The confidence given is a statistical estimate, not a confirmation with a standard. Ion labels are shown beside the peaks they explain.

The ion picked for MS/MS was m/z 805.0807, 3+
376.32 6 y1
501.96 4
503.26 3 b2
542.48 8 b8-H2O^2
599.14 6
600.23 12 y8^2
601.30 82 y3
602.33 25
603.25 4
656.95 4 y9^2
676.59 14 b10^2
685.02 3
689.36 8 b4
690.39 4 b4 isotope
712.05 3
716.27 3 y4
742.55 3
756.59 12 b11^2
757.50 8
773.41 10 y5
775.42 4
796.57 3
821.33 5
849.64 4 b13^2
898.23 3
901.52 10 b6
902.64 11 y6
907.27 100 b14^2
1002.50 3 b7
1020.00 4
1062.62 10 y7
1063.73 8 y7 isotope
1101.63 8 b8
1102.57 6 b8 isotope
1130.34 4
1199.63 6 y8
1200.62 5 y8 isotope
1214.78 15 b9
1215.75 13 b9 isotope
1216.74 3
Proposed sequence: [TMT6plex]-C[Carbamidomethyl]IVSPDTVIHC[Carbamidomethyl]EGDPQK[TMT6plex]
Estimated probability: 99%
Modifications: a TMT 6/10/11-plex tag on the N-terminus, carbamidomethylation on C1, carbamidomethylation on C11 and a TMT 6/10/11-plex tag on K17 | Elemental formula: C97[13C]8H171N25[15N]2O33S2 | Error: +0.8 ppm | Intensity explained: 81% | Backbone bonds with an ion: 12 of 16 | Species: Paratrimastix pyriformis | Observed mass: 2412.220 Da

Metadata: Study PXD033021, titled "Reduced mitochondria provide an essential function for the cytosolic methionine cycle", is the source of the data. Taxon: Paratrimastix pyriformis. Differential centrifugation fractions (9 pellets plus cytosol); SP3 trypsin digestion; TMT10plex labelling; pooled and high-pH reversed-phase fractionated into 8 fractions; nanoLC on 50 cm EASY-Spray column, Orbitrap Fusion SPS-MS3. The sample: material: cells; tmt channels: differential centrifugation subcellular fractions (LOPIT). Cleavage enzyme: trypsin. Tandem mass spectra were obtained on Orbitrap Fusion by means of CID fragmentation. The fragment scans are low resolution (about ±0.5 m/z).